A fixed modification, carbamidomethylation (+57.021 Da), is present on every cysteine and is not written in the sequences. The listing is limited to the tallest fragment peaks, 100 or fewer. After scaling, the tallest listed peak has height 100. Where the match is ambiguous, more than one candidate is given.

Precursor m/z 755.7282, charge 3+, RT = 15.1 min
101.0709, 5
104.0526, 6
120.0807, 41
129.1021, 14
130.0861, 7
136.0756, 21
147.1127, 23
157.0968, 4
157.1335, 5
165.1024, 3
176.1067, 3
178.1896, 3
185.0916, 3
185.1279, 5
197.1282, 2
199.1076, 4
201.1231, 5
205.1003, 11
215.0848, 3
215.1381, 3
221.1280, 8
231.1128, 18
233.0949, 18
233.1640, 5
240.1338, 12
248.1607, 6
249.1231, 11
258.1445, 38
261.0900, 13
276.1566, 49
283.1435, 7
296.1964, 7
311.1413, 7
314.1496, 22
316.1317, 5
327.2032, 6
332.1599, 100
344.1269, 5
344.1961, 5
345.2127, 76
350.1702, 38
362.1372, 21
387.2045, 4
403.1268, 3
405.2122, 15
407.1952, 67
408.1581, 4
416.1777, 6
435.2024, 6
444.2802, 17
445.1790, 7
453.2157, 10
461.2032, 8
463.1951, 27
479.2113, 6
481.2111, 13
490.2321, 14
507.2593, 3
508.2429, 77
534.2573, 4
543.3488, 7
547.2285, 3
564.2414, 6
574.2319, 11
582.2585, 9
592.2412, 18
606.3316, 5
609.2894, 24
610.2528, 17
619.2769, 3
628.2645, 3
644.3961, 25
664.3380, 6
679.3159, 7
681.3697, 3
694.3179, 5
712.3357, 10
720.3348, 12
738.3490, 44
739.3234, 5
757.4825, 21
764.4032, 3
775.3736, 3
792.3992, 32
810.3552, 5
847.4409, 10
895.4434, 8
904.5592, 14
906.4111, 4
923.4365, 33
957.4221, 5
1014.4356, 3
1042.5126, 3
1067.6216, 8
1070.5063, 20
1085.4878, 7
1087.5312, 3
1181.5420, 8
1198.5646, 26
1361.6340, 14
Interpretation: IAIDHNQMFQYFITVVPTK
Certainty: 0.99
Could also be: none
Mods: none; Formula: C106H161N25O28S; Bond coverage: 14 of 18; Neutral mass: 2264.163 Da
Fragment ions:
imm. Q: 101.0709
imm. M: 104.0526
imm. F: 120.0807
y1-H2O: 129.1021
y1-NH3: 130.0861
imm. Y: 136.0756
y1: 147.1127
a2: 157.1335
b2: 185.1279
y2: 248.1607
internal VVP: 296.1964
y3-H2O: 327.2032
y3: 345.2127
y4: 444.2802
b8-H2O²⁺: 453.2157
y5: 543.3488
y6: 644.3961
b6: 664.3380
y7: 757.4825
a7: 764.4032
b7-NH3: 775.3736
b7: 792.3992
a8: 895.4434
b8-NH3: 906.4111
b8: 923.4365
a9: 1042.5126
b9: 1070.5063
b10-NH3: 1181.5420
b10: 1198.5646
b11: 1361.6340

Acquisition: Recorded for this sample: material: cells. The digest was prepared with trypsin. What were the spectra measured on? Orbitrap Fusion Lumos.